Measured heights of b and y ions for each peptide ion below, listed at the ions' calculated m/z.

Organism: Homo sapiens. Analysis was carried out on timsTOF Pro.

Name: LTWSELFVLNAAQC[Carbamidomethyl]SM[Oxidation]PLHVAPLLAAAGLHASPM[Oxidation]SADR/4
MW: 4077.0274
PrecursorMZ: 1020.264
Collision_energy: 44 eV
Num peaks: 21
448.215 59 y4+
494.219 49 y9++
550.761 80 y10++
579.272 80 y11++
614.791 55 y12++
617.293 84 b5+
692.303 10 y6+
730.377 90 b6+
779.335 13 y7+
850.372 40 y8+
877.445 72 b7+
882.957 56 y18++
932.491 53 y19++
976.514 54 b8+
987.431 64 y9+
1001.020 44 y20++
1089.598 48 b9+
1100.515 44 y10+
1106.089 12 y22++
1157.572 100 b20++
1203.641 29 b10+

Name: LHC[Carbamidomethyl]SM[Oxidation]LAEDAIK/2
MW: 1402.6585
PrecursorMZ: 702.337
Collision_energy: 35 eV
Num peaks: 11
251.150 84 b2+
260.197 56 y2+
498.213 51 b4+
645.248 22 b5+
646.341 25 y6+
758.332 68 b6+
958.412 100 b8+
993.492 44 y9+
1073.439 43 b9+
1144.476 40 b10+
1153.523 62 y10+

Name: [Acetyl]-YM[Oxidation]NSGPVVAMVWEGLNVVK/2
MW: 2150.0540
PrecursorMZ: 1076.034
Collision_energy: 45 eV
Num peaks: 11
459.293 19 y4+
572.377 39 y5+
629.398 100 y6+
758.441 31 y7+
807.334 41 b7+
944.520 14 y8+
1043.588 27 y9+
1174.629 29 y10+
1245.666 19 y11+
1344.734 28 y12+
1684.909 16 y16+

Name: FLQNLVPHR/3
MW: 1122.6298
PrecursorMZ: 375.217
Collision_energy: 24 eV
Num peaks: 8
312.178 63 y2+
389.218 31 b3+
409.231 100 y3+
475.266 15 b8++
508.299 43 y4+
621.383 42 y5+
735.426 66 y6+
863.485 98 y7+

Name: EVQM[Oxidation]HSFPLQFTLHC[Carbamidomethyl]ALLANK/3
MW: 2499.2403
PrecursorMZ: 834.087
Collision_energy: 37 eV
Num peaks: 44
229.118 43 b2+
261.156 65 y2+
332.193 57 y3+
357.177 46 b3+
438.189 67 b7++
445.277 60 y4+
463.747 77 y8++
486.716 46 b8++
504.212 46 b4+
520.289 59 y9++
543.258 63 b9++
558.361 30 y5+
570.813 51 y10++
607.287 43 b10++
629.398 38 y6+
641.271 52 b5+
644.348 56 y11++
708.377 39 y12++
728.303 9 b6+
731.345 51 b12++
787.887 14 b13++
789.429 61 y7+
813.445 100 y14++
856.417 41 b14++
875.372 91 b7+
886.979 32 y15++
926.488 9 y8+
930.495 34 y16++
936.432 39 b15++
971.951 38 b16++
972.424 33 b8+
999.025 73 y17++
1028.493 65 b17++
1039.572 21 y9+
1072.543 32 y18++
1085.035 47 b18++
1085.508 30 b9+
1120.553 33 b19++
1136.572 49 y19++
1140.619 31 y10+
1177.575 35 b20++
1213.567 16 b10+
1287.688 41 y11+
1574.767 62 b13+

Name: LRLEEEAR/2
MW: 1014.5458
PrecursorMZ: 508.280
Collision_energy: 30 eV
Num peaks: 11
246.156 33 y2+
270.192 14 b2+
375.199 32 y3+
383.277 43 b3+
504.241 72 y4+
512.319 49 b4+
633.284 79 y5+
641.362 95 b5+
746.368 97 y6+
770.404 100 b6+
841.441 16 b7+

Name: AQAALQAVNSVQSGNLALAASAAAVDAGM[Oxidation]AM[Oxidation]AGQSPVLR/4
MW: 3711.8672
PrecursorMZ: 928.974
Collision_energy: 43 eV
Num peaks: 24
455.261 57 b5+
484.324 43 y4+
523.277 8 y10++
571.356 50 y5+
583.320 31 b6+
654.357 31 b7+
660.824 65 y13++
699.415 35 y6+
718.337 42 y14++
753.425 31 b8+
756.436 69 y7+
767.871 40 y15++
803.390 100 y16++
827.473 43 y8+
954.500 23 b10+
974.509 10 y9+
1045.522 22 y22++
1045.546 32 y10+
1053.569 35 b11+
1192.581 35 y11+
1266.631 34 y27++
1435.667 8 y14+
1439.724 10 b15+
1552.808 43 b16+

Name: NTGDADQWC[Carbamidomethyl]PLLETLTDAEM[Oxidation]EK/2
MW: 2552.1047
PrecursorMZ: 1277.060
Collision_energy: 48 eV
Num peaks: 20
216.098 84 b2+
388.146 43 b4+
423.191 18 y3+
459.183 70 b5+
552.233 40 y4+
574.210 60 b6+
623.271 100 y5+
702.269 77 b7+
738.297 9 y6+
839.345 51 y7+
888.348 34 b8+
952.429 12 y8+
1048.379 55 b9+
1053.477 33 y9+
1182.519 51 y10+
1258.516 41 b11+
1295.604 29 y11+
1371.600 23 b12+
1505.740 69 y13+
1665.771 53 y14+

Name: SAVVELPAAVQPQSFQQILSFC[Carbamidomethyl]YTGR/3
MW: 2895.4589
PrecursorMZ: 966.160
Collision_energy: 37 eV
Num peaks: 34
232.140 42 y2+
258.145 42 b3+
333.188 15 y3+
357.213 16 b4+
445.695 34 y7++
486.256 63 b5+
496.251 23 y4+
502.237 6 y8++
558.779 26 y9++
599.340 100 b6+
622.808 28 y10++
656.282 32 y5+
696.393 6 b7+
767.430 65 b8+
803.350 57 y6+
838.467 20 b9+
867.917 42 y14++
890.383 48 y7+
916.443 32 y15++
937.535 42 b10+
980.473 33 y16++
1003.467 45 y8+
1030.007 49 y17++
1065.526 16 y18++
1065.594 53 b11+
1116.551 19 y9+
1149.570 38 y20++
1206.112 14 y21++
1244.609 12 y10+
1270.634 81 y22++
1369.702 12 y24++
1372.668 6 y11+
1524.806 5 b15+
1606.768 14 y13+

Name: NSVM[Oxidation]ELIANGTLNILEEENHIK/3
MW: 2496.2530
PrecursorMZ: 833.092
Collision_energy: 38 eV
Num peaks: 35
202.082 29 b2+
301.151 55 b3+
385.196 41 y6++
397.256 25 y3+
448.186 84 b4+
449.717 41 y7++
506.259 48 y8++
511.299 47 y4+
562.801 14 y9++
577.229 62 b5+
619.822 47 y10++
640.341 34 y5+
676.364 73 y11++
690.313 23 b6+
726.888 30 y12++
755.399 50 y13++
769.384 60 y6+
803.397 34 b7+
812.420 64 y14++
847.939 35 y15++
874.434 58 b8+
898.427 77 y7+
904.481 100 y16++
961.023 90 y17++
988.477 6 b9+
1011.511 52 y8+
1025.544 31 y18++
1045.498 52 b10+
1099.062 66 y19++
1124.595 7 y9+
1146.546 48 b11+
1238.638 27 y10+
1259.630 14 b12+
1351.722 6 y11+
1623.834 7 y14+

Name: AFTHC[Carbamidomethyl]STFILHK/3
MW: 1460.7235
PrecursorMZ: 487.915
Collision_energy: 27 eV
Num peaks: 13
284.172 81 y2+
397.256 35 y3+
423.248 83 y7++
457.219 35 b4+
510.340 51 y4+
533.245 8 b9++
571.792 46 y9++
622.316 73 y10++
657.408 44 y5+
695.850 100 y11++
704.282 41 b6+
845.488 61 y7+
1005.519 29 y8+

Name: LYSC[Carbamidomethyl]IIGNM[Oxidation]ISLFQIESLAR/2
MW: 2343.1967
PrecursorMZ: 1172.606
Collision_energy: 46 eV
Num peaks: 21
246.156 25 y2+
277.155 24 b2+
359.240 31 y3+
446.272 39 y4+
524.217 56 b4+
575.315 33 y5+
637.301 100 b5+
688.399 13 y6+
750.385 8 b6+
807.407 23 b7+
816.457 23 y7+
921.450 10 b8+
963.526 19 y8+
1068.485 19 b9+
1076.610 6 y9+
1163.642 30 y10+
1181.569 27 b10+
1268.601 13 b11+
1276.726 32 y11+
1381.685 5 b12+
1594.826 19 y14+

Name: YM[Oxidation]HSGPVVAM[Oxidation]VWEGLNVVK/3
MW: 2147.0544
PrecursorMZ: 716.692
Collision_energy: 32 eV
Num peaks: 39
230.150 28 y4++
246.181 34 y2+
311.106 30 b2+
345.139 32 b6++
345.250 10 y3+
394.673 34 b7++
444.208 28 b8++
448.165 13 b3+
459.293 30 y4+
472.764 34 y8++
479.726 100 b9++
522.298 35 y9++
535.197 32 b4+
553.244 59 b10++
572.377 25 y5+
592.218 33 b5+
595.816 48 y10++
602.778 35 b11++
629.398 75 y6+
631.334 17 y11++
680.868 22 y12++
689.271 20 b6+
695.818 21 b12++
758.441 81 y7+
760.339 14 b13++
788.340 64 b7+
845.392 20 b15++
887.408 64 b8+
902.413 26 b16++
919.485 22 y17++
944.520 63 y8+
951.948 5 b17++
958.445 36 b9+
1001.482 9 b18++
1043.588 35 y9+
1105.480 27 b10+
1190.624 17 y10+
1204.549 10 b11+
1261.661 9 y11+

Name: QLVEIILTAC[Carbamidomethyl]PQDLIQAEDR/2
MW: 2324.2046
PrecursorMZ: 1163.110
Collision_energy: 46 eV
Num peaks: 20
290.146 59 y2+
341.218 48 b3+
419.188 94 y3+
470.261 61 b4+
490.226 100 y4+
583.345 57 b5+
618.284 61 y5+
696.429 96 b6+
731.368 26 y6+
809.513 68 b7+
844.452 36 y7+
910.561 67 b8+
959.479 68 y8+
981.598 56 b9+
1141.629 40 b10+
1184.591 33 y10+
1344.621 23 y11+
1366.740 57 b12+
1415.658 28 y12+
1629.790 28 y14+